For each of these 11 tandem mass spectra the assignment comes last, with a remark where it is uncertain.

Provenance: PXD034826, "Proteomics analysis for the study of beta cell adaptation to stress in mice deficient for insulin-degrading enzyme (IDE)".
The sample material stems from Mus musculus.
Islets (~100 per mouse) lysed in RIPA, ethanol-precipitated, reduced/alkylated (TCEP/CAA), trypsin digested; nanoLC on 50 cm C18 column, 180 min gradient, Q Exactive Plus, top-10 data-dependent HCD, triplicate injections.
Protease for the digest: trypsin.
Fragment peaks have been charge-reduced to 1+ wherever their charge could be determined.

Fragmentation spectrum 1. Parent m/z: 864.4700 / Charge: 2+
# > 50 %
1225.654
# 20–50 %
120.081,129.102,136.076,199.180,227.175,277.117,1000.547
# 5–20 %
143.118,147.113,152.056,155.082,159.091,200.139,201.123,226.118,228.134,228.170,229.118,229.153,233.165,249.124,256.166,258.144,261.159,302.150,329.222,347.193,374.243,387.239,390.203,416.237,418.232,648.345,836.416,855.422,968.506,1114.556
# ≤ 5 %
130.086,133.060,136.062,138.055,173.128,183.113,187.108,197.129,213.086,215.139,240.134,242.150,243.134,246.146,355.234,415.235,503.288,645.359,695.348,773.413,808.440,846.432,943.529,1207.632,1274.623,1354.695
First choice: ILFEPQGGLQNIAAEK
Certainty: near certain, 99%
Theoretical neutral mass: 1726.9254 Da | Bonds covered: 10 of 15 | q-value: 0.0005
Explained peaks: 147.11 -> y1 | 347.19 -> y3 | 418.23 -> y4 | 645.36 -> y6 | 773.41 -> y7 | 943.53 -> y9 | 1000.55 -> y10 | 1225.65 -> y12 | 1354.70 -> y13 | 227.18 -> b2 | 374.24 -> b3 | 503.29 -> b4 | 129.10 -> y1-H2O | 130.09 -> y1-NH3 | 258.14 -> y2-H2O | 1207.63 -> y12-H2O | 199.18 -> a2 | 200.14 -> internal NI-CO | 226.12 -> internal PQ | 228.13 -> internal NI | 233.17 -> internal LF-CO | 242.15 -> internal LQ | 249.12 -> internal FE-CO | 256.17 -> internal IAA | 261.16 -> internal LF | 277.12 -> internal FE | 390.20 -> internal LFE | 120.08 -> Imm-F

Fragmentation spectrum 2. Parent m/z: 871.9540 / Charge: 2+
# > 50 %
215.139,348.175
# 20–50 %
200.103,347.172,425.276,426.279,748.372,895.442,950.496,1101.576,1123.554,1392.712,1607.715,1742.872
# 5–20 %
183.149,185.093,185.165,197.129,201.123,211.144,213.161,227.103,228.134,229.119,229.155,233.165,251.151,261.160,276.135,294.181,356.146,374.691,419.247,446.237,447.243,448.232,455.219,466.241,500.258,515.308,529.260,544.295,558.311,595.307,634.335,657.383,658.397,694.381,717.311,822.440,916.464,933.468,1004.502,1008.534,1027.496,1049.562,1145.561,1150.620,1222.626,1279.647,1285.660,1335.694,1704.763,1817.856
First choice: LVGSQLTQALESHAAAF
Certainty: toss-up, 50%
Next best: something else (toss-up, 50%)
Explained peaks: 916.46 -> y9 | 1145.56 -> y11 | 213.16 -> b2 | 1027.50 -> y10-NH3 | 185.17 -> a2

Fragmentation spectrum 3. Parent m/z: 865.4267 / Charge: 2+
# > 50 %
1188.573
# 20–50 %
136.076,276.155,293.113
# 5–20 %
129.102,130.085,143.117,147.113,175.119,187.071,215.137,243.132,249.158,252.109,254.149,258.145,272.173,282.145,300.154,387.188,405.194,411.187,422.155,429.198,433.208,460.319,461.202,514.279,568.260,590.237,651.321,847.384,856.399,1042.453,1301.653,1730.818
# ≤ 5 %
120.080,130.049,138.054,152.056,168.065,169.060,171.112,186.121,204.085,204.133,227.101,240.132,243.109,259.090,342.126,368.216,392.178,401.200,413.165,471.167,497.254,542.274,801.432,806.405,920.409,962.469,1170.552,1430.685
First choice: EGLELPEDEEEK[+57.0215]KK
Certainty: long shot, 35%
Next best: EGLELPEDEEEKK[+57.0215]K (long shot, 35%); something else (long shot, 30%)
Explained peaks (best match): 147.11 -> y1 | 460.32 -> y3 | 962.47 -> y7 | 1188.57 -> y9 | 1301.65 -> y10 | 651.32 -> y10²⁺ | 1430.69 -> y11 | 187.07 -> b2 | 300.15 -> b3 | 429.20 -> b4 | 542.27 -> b5 | 129.10 -> y1-H2O | 130.09 -> y1-NH3 | 1170.55 -> y9-H2O | 169.06 -> b2-H2O | 282.15 -> b3-H2O | 411.19 -> b4-H2O | 401.20 -> a4 | 342.13 -> internal PED | 471.17 -> internal PEDE

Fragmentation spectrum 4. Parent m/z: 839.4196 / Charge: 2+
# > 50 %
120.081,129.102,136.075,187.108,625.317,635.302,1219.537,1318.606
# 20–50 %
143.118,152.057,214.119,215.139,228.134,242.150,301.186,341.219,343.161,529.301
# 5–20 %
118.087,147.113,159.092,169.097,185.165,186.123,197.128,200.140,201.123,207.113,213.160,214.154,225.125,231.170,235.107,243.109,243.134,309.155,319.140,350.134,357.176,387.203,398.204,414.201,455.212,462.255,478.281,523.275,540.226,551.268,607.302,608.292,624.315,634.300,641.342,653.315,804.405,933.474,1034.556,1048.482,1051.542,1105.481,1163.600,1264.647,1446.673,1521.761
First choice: [+57.0215]-VGEATETALTC[+57.0215]LVEK
Certainty: likely, 70%
Next best: something else (long shot, 30%)
Explained peaks: 147.11 -> y1 | 1034.56 -> y9 | 1163.60 -> y10 | 1264.65 -> y11 | 1521.76 -> y14 | 214.12 -> b2 | 343.16 -> b3 | 414.20 -> b4 | 624.32 -> y11-NH3²⁺ | 129.10 -> a1 | 186.12 -> a2

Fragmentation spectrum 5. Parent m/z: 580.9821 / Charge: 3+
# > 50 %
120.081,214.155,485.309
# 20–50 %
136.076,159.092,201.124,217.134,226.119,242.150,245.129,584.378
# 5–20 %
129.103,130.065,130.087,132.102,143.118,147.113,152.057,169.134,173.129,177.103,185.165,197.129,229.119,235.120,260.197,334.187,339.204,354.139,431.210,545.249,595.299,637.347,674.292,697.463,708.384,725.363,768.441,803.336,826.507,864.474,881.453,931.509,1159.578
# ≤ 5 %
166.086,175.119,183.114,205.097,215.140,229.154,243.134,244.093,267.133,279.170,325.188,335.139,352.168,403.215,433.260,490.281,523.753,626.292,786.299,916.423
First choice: [+57.0215]-ALPFWNEEIVPQIK
Certainty: likely, 75%
Next best: something else (long shot, 25%)
Explained peaks: 147.11 -> y1 | 260.20 -> y2 | 485.31 -> y4 | 584.38 -> y5 | 697.46 -> y6 | 826.51 -> y7 | 242.15 -> b2 | 339.20 -> b3 | 129.10 -> y1-H2O | 130.09 -> y1-NH3 | 214.16 -> a2 | 169.13 -> internal VP-CO | 197.13 -> internal VP | 215.14 -> internal EI-CO | 217.13 -> internal PF-CO | 226.12 -> internal PQ | 243.13 -> internal EI | 244.09 -> internal NE | 245.13 -> internal PF | 325.19 -> internal VPQ | 431.21 -> internal PFW | 545.25 -> internal PFWN | 674.29 -> internal PFWNE | 803.34 -> internal PFWNEE | 120.08 -> Imm-F | 159.09 -> Imm-W

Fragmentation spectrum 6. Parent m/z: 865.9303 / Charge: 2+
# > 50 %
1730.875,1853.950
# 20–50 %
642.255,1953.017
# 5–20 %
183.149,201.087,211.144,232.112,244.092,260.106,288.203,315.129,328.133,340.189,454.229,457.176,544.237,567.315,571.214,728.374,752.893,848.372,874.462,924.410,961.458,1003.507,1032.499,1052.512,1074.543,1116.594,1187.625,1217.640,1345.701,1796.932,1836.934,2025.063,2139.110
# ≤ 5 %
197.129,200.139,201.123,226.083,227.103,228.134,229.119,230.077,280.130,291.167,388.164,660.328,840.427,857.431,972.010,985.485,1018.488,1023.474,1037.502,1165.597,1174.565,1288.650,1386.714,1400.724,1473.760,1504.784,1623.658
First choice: DNSNIILLGDSQ[+0.9840]GDLR
Certainty: toss-up, 55%
Next best: something else (toss-up, 45%)
Explained peaks: 288.20 -> y2 | 848.37 -> y8 | 961.46 -> y9 | 1074.54 -> y10 | 1187.63 -> y11 | 230.08 -> b2 | 544.24 -> b5

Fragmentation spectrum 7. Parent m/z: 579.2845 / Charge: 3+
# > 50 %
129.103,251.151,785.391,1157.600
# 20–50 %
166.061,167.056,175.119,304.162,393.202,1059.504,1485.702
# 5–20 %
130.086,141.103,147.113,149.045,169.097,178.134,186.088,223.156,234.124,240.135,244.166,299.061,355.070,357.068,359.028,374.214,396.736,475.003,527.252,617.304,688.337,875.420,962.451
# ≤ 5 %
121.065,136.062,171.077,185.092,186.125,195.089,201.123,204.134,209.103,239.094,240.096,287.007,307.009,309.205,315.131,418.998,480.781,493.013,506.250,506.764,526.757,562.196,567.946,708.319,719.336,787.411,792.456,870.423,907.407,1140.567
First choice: LHGQEEEKPAQDQAR
Certainty: very likely, 85%
Next best: something else (long shot, 15%)
Theoretical neutral mass: 1734.8285 Da | Bonds covered: 6 of 14 | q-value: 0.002 | Protein match: Protein Noxp20 (Fam114a1, Q9D281)
Explained peaks: 175.12 -> y1 | 374.21 -> y3 | 617.30 -> y5 | 688.34 -> y6 | 785.39 -> y7 | 393.20 -> y7²⁺ | 1485.70 -> y13 | 251.15 -> b2 | 223.16 -> a2 | 315.13 -> internal GQE

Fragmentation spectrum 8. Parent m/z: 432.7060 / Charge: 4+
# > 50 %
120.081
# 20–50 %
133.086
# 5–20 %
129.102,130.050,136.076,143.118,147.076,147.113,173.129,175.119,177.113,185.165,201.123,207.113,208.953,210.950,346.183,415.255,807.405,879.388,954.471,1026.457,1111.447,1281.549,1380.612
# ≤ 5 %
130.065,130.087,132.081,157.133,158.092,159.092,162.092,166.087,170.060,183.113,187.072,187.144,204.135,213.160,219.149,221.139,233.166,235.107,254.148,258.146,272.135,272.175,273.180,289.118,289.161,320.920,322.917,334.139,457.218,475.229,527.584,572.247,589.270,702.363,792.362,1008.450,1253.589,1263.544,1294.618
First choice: FSLVGIAGQDLNEGNR and a calcium ion in place of two protons (+37.947 Da), position not fixed by the fragments
Certainty: very likely, 90%
Protein match: Plastin-2 (Lcp1, Q61233)
Explained peaks: 175.12 -> y1 | 289.16 -> y2 | 346.18 -> y3 | 475.23 -> y4 | 589.27 -> y5 | 702.36 -> y6 | 1111.45 -> y10 | 1281.55 -> y12 | 1380.61 -> y13 | 235.11 -> b2 | 1026.46 -> b10 | 1253.59 -> b12 | 158.09 -> y1-NH3 | 272.14 -> y2-NH3 | 457.22 -> y4-H2O | 572.25 -> y5-NH3 | 1263.54 -> y12-H2O | 1008.45 -> b10-H2O | 207.11 -> a2 | 173.13 -> internal SL-CO | 183.11 -> internal SL-H2O | 185.17 -> internal LV-CO | 187.07 -> internal EG | 201.12 -> internal SL | 213.16 -> internal LV | 120.08 -> Imm-F

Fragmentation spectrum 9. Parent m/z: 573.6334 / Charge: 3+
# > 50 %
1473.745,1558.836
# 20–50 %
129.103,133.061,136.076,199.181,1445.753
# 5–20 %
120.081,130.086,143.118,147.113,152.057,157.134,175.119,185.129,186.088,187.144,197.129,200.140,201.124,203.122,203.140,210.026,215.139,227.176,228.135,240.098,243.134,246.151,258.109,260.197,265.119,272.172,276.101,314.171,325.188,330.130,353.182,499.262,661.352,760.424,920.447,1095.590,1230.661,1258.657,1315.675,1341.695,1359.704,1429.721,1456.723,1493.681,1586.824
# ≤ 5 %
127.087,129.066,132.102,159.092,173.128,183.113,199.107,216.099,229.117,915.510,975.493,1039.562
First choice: RNLDIERPTYTNLN
Certainty: likely, 70%
Next best: something else (long shot, 30%)
Explained peaks: 133.06 -> y1 | 499.26 -> b4 | 1095.59 -> b9 | 1258.66 -> b10 | 1359.70 -> b11 | 1473.75 -> b12 | 1586.82 -> b13 | 228.14 -> y2-H2O | 229.12 -> y2-NH3 | 1341.70 -> b11-H2O | 1456.72 -> b12-NH3 | 1230.66 -> a10 | 1445.75 -> a12 | 1558.84 -> a13 | 136.08 -> Imm-Y

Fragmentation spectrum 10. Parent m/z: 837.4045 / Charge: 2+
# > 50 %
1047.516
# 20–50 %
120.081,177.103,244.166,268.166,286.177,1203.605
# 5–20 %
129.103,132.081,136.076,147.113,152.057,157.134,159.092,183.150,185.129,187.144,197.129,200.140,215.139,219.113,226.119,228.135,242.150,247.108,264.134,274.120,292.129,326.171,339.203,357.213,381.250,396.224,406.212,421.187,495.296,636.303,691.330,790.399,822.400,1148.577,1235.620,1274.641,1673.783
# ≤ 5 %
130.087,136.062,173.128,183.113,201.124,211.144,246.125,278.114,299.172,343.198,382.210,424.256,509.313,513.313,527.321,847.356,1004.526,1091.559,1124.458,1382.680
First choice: [+57.0215]-FSFSGSTLVSSSADPK
Certainty: likely, 70%
Next best: something else (long shot, 30%)
Explained peaks: 147.11 -> y1 | 244.17 -> y2 | 691.33 -> y7 | 790.40 -> y8 | 1004.53 -> y10 | 1091.56 -> y11 | 1148.58 -> y12 | 1235.62 -> y13 | 1382.68 -> y14 | 292.13 -> b2 | 129.10 -> y1-H2O | 130.09 -> y1-NH3 | 274.12 -> b2-H2O | 421.19 -> b3-H2O | 177.10 -> a1 | 264.13 -> a2 | 120.08 -> Imm-F

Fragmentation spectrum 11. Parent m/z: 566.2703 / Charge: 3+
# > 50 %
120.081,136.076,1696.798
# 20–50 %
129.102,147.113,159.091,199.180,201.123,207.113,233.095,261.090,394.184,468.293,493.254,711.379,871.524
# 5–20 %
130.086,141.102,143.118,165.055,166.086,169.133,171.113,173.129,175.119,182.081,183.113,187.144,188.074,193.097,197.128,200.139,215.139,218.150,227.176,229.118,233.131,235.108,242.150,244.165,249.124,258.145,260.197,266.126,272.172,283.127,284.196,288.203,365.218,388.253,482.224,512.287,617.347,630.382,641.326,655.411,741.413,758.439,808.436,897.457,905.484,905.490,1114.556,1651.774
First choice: [+57.0215]-AHQVVEDGYEFFAK
Certainty: likely, 70%
Next best: something else (long shot, 30%)
Explained peaks: 147.11 -> y1 | 218.15 -> y2 | 365.22 -> y3 | 183.11 -> y3²⁺ | 512.29 -> y4 | 641.33 -> y5 | 266.13 -> b2 | 394.18 -> b3 | 493.25 -> b4 | 129.10 -> y1-H2O | 130.09 -> y1-NH3 | 200.14 -> y2-H2O | 201.12 -> y2-NH3 | 1696.80 -> parent | 120.08 -> Imm-F | 136.08 -> Imm-Y